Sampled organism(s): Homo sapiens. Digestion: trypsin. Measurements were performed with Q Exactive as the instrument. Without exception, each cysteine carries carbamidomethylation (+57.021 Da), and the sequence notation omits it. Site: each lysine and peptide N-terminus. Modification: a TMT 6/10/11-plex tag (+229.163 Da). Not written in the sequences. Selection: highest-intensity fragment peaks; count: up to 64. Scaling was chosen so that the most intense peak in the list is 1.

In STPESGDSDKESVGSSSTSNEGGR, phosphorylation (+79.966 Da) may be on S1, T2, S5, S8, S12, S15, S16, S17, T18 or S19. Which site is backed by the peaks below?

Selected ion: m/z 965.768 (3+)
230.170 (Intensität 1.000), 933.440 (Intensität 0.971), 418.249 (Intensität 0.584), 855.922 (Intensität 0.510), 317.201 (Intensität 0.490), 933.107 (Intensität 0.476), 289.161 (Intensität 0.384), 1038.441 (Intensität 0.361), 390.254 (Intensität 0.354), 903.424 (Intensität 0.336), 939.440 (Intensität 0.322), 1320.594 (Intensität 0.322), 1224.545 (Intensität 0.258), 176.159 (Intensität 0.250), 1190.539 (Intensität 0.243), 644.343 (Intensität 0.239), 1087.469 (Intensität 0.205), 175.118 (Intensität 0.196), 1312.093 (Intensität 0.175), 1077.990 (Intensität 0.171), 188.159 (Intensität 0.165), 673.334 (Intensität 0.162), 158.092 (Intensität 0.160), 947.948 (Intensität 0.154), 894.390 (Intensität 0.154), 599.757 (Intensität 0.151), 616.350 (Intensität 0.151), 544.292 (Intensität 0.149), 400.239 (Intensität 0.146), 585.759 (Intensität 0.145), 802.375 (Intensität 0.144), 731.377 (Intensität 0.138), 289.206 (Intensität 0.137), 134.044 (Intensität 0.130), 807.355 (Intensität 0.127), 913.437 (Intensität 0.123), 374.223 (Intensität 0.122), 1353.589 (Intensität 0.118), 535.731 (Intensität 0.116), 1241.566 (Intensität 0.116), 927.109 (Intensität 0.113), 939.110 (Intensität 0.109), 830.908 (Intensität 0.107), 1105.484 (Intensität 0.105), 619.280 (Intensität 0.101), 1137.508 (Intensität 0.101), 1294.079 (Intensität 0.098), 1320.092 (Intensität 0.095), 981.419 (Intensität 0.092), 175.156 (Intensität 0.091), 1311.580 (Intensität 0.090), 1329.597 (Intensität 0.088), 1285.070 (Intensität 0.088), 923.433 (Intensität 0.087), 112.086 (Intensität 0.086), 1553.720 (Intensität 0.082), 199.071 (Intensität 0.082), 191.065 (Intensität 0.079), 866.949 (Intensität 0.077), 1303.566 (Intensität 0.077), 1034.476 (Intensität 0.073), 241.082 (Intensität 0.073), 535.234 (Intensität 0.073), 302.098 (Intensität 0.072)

b5 at 731.377 and b7 at 903.424: consistent with S8, not with S5. The signal assigned to y15^2+ at 855.922, y16^2+ at 913.437 and y13 at 1224.545 is compatible with S8 and not with S12. Fits S8, not T2: b2 at 418.249, b4 at 644.343 and b7 at 903.424. The modification is located at S8, i.e. STPESGDS[Phospho]DKESVGSSSTSNEGGR.

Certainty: confident, 99%
Explained peaks: 112.086 = imm. R-NH3, 158.092 = y1-NH3, 175.118 = y1, 230.170 = cleaved tag, 289.161 = y3, 289.206 = a1, 317.201 = b1, 390.254 = a2, 400.239 = b2-H2O, 418.249 = b2, 616.350 = a4, 619.280 = y6, 644.343 = b4, 731.377 = b5, 807.355 = y8, 830.908 = b12-H3PO4^2+, 855.922 = y15^2+, 894.390 = y9, 903.424 = b7, 913.437 = y16^2+, 933.107 = prec-H3PO4^3+, 933.440 = prec-H3PO4^3+ iso1, 947.948 = y17-H3PO4^2+, 981.419 = y10, 1038.441 = y11, 1087.469 = b9-H3PO4, 1137.508 = y12, 1224.545 = y13, 1312.093 = b23-H3PO4^2+, 1353.589 = y14